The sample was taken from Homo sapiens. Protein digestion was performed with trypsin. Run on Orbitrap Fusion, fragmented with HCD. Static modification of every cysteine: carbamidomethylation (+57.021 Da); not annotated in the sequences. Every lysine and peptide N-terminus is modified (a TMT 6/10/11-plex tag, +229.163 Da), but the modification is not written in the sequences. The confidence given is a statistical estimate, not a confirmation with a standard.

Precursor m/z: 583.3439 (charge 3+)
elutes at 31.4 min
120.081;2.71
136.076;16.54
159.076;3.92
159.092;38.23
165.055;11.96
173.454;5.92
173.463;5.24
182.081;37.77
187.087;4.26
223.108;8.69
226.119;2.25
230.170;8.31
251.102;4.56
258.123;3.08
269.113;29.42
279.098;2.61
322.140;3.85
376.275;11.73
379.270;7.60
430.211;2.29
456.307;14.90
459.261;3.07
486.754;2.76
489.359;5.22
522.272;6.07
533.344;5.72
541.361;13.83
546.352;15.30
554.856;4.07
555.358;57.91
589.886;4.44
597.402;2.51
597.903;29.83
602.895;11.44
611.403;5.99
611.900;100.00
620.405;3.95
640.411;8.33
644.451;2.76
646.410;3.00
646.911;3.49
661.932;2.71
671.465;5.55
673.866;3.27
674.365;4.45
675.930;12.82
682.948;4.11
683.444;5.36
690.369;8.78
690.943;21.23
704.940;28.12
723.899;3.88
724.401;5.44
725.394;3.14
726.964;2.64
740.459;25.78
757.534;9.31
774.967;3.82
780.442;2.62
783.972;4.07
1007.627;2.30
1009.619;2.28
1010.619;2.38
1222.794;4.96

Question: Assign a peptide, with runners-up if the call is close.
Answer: GKLPGPTLWASY
Match probability: 0.99

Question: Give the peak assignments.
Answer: 611.900 b8^2, 555.358 b7^2, 159.092 immonium W, 182.081 y1, 269.113 y2, 704.940 b9^2, 740.459 b10^2, 136.076 immonium Y, 546.352 b7-H2O^2, 456.307 b5^2, 602.895 b8-H2O^2, 757.534 b3, 230.170 tag ion, 379.270 b3^2, 1222.794 b8, 251.102 y2-H2O, 783.972 b11^2, 159.076 internal AS, 322.140 y3-H2O, 774.967 b11-H2O^2, 258.123 internal WA, 644.451 b2

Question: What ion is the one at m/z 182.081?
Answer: The peak at m/z 182.081 is assigned to y1, which represents the last residue (Y), charge 1+.

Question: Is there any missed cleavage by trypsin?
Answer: n = 1; after K2.